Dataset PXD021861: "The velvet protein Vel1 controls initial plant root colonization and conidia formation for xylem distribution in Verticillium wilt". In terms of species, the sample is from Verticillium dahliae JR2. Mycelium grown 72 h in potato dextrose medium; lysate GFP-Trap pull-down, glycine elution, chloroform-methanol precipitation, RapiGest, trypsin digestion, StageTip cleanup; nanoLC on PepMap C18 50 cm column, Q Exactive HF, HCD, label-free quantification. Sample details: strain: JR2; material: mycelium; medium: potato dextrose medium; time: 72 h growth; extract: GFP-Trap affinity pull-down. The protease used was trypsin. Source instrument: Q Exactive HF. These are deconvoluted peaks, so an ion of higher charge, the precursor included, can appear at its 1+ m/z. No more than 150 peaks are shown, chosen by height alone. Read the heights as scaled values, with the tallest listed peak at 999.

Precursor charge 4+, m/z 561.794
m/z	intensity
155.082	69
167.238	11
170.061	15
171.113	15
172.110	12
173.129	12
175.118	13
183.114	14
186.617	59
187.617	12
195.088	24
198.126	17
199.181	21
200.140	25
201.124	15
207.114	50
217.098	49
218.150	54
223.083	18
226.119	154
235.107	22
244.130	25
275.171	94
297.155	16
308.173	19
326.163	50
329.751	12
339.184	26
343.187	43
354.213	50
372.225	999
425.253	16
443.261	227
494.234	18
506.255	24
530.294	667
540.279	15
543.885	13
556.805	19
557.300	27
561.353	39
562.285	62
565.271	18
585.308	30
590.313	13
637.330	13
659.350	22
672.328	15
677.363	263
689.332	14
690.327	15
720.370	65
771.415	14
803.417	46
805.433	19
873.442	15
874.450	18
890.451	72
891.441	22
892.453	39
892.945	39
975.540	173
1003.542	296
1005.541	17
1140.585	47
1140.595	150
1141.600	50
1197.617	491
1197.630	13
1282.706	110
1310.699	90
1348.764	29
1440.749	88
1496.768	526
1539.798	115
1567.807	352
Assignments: 218.150 y2, 275.171 y3, 372.225 y4, 186.617 y4++, 443.261 y5, 530.294 y6, 677.363 y7, 339.184 y7++, 343.187 b2, 506.255 b3, 803.417 b6, 890.451 b7, 1003.542 b8, 1140.595 b9, 1197.617 b10, 1310.699 b11, 720.370 b12++, 1496.768 b13, 1567.807 b14, 200.140 y2-H2O, 201.124 y2-NH3, 354.213 y4-H2O, 659.350 y7-H2O, 326.163 b2-NH3, 672.328 b5-H2O, 590.313 b10-H2O++, 892.453 b16-H2O++, 975.540 a8, 1282.706 a11, 155.082 internal PG, 171.113 internal GI, 195.088 internal HG, 207.114 internal FS-CO, 217.098 internal FS-H2O, 226.119 internal APG, 235.107 internal FS, 297.155 internal APGA, 308.173 internal IHG, 1141.600 b9 13C
Suggested sequence: WRYPSLSIHGIEGAFSAPGAK
Match probability: 0.99
Mods: none
Elemental formula: C104H154N28O28
Calculated monoisotopic mass: 2243.1487 Da
Explained intensity: 86%
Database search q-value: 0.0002
Source protein: Peptidase M20 dimerisation domain-containing protein (BJF96_g7025, A0A2J8DQE1)
Precursor neutral mass: 2243.147 Da